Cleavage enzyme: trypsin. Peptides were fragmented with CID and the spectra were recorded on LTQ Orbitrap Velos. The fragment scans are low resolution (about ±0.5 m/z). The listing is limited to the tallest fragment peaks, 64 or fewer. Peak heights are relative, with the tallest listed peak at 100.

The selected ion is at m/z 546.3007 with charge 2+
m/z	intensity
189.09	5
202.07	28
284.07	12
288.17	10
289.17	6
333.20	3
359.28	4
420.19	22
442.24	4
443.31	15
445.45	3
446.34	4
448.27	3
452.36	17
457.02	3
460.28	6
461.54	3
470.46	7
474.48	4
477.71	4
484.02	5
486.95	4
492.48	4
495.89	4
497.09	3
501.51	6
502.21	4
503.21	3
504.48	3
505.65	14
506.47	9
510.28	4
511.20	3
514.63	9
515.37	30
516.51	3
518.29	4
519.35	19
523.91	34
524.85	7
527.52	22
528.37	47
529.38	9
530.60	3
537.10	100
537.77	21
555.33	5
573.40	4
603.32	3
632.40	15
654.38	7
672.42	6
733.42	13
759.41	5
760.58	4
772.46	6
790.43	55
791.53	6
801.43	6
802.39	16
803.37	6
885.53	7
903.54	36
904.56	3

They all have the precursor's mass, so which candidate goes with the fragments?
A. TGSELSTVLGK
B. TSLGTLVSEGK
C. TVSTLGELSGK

TSLGTLVSEGK, labeled B.

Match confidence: 99%
Annotated peaks: 189.09 b(2), 284.07 b(3)-H2O, 333.20 y(3), 359.28 b(4), 420.19 y(4), 442.24 b(5)-H2O, 452.36 y(9)++, 460.28 b(5), 519.35 y(5), 537.10 p-H2O++, 555.33 b(6)-H2O, 573.40 b(6), 632.40 y(6), 654.38 b(7)-H2O, 672.42 b(7), 733.42 y(7), 759.41 b(8), 772.46 y(8)-H2O, 790.43 y(8), 791.53 y(8) 13C, 885.53 y(9)-H2O, 903.54 y(9), 904.56 y(9) 13C